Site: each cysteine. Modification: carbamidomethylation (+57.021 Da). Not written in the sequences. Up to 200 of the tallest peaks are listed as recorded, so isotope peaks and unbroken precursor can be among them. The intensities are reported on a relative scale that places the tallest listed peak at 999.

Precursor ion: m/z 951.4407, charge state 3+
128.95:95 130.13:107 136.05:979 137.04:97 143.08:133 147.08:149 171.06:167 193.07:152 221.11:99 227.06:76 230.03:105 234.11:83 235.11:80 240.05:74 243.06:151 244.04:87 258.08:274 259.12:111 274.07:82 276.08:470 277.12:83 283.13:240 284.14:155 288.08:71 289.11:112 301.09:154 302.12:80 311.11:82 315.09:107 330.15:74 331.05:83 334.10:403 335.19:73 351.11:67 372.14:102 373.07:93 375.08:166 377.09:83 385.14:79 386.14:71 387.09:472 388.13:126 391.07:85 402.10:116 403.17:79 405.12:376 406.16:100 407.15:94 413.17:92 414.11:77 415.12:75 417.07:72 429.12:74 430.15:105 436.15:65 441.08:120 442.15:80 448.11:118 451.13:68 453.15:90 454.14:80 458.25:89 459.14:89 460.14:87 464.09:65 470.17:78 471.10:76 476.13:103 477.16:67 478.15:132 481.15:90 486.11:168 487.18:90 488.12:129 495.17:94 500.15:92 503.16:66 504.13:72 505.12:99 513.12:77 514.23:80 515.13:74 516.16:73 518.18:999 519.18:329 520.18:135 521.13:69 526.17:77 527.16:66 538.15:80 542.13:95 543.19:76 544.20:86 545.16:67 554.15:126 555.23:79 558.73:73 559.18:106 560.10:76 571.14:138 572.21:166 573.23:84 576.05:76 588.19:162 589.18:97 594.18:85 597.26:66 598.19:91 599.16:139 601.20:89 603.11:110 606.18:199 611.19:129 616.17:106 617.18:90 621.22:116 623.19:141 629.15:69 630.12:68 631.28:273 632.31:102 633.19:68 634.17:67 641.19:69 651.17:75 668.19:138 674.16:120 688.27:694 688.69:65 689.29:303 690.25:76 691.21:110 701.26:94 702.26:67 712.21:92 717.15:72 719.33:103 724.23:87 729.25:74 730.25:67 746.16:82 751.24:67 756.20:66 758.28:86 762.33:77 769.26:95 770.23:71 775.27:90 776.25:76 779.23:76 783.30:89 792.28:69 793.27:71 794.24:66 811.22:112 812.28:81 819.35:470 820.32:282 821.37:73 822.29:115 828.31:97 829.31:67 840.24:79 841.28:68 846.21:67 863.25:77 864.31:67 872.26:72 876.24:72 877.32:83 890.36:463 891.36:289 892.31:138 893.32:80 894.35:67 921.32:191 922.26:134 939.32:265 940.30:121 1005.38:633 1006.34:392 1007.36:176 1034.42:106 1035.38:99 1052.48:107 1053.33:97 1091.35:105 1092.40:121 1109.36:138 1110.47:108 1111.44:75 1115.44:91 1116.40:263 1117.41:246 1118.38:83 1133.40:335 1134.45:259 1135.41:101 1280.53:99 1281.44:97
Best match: VAYFGTGDQIGYADNFQDAMGILEEK (confidence 0.99)
Elemental formula: C127H186N30O43S
Precursor mass error: -0.3 ppm
Cleavages seen: 19 of 25
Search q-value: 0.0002
Measured neutral mass: 2851.300 Da
Order not shown by the fragments: V1-A2, T6-D8, Y12-N15
Peaks accounted for: 147.08 is y1+, 276.08 is y2+, 405.12 is y3+, 518.18 is y4+, 631.28 is y5+, 688.27 is y6+, 819.35 is y7+, 890.36 is y8+, 1005.38 is y9+, 1133.40 is y10+, 1280.53 is y11+, 171.06 is b2+, 334.10 is b3+, 481.15 is b4+, 538.15 is b5+, 811.22 is b8+, 939.32 is b9+, 1052.48 is b10+, 1109.36 is b11+, 258.08 is y2-H2O+, 387.09 is y3-H2O+, 500.15 is y4-H2O+, 1115.44 is y10-H2O+, 1116.40 is y10-NH3+, 621.22 is b6-H2O+, 793.27 is b8-H2O+, 921.32 is b9-H2O+, 1034.42 is b10-H2O+, 1092.40 is b11-NH3+, 136.05 is imm(Y), 388.13 is y3-H2O+ M+1, 406.16 is y3+ M+1, 519.18 is y4+ M+1, 632.31 is y5+ M+1, 820.32 is y7+ M+1, 891.36 is y8+ M+1, 940.30 is b9+ M+1, 1006.34 is y9+ M+1, 1110.47 is b11+ M+1, 1134.45 is y10+ M+1, 1281.44 is y11+ M+1

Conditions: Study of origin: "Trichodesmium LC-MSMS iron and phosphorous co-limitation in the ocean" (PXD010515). The sample was sourced from Trichodesmium erythraeum IMS101. Experimental condition: strain: IMS101. The digest was prepared with trypsin. These spectra were measured on Orbitrap Fusion. Fragment tolerance: 0.5 m/z.